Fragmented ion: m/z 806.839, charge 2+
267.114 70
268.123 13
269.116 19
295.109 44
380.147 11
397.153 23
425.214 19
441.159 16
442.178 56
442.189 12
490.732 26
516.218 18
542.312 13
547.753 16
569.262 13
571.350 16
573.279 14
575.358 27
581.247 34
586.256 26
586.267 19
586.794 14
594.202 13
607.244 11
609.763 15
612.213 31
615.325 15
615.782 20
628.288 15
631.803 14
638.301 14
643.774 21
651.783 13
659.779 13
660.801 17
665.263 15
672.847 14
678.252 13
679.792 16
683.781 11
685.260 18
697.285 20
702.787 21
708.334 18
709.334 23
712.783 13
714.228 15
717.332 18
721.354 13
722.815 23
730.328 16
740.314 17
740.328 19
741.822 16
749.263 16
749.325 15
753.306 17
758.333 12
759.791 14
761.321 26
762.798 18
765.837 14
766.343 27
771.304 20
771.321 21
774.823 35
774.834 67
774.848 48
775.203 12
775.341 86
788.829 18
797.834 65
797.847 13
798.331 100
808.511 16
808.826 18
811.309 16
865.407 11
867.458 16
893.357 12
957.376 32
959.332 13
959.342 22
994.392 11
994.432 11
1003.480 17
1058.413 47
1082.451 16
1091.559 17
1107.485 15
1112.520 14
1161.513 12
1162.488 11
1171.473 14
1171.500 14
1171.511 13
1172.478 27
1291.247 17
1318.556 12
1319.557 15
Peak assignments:
| m/z | ion |
|---|---|
| 612.213 | y6 |
| 749.263 | y7 +H |
| 957.376 | y9 +AH |
| 1058.413 | y10 +T |
| 1171.500 | y11 +L |
| 586.256 | y11++ |
| 1318.556 | y12 +F |
| 659.779 | y12++ |
| 295.109 | b2 +MY |
| 442.178 | b3 +F |
| 1161.513 | b9 |
| 581.247 | b9++ |
| 609.763 | b10++ +G |
| 594.202 | y6-H2O |
| 638.301 | b5-H2O |
| 709.334 | b6-H2O |
| 702.787 | b12-H2O++ |
| 753.306 | b13-H2O++ |
| 267.114 | a2 |
| 774.834 | prec-CH4SO++ |
| 797.834 | prec-H2O++ |
| 798.331 | prec-NH3++ |
| 775.341 | prec-CH4SO++ isotope |
| 1319.557 | y12 isotope |
First choice: MYFLTAHHC(cam)GM(ox)GTA, probability 99%
Formula: C69H101N19O20S3
Monoisotopic mass: 1611.6632 Da
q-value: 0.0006
Organism: Achromobacter lyticus
Termini: one end was not made by the enzyme

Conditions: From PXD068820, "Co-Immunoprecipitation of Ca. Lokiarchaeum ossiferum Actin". Species of origin: Candidatus Lokiarchaeum ossiferum. Proteins were proteolysed with trypsin. Mass spectrometer: timsTOF HT.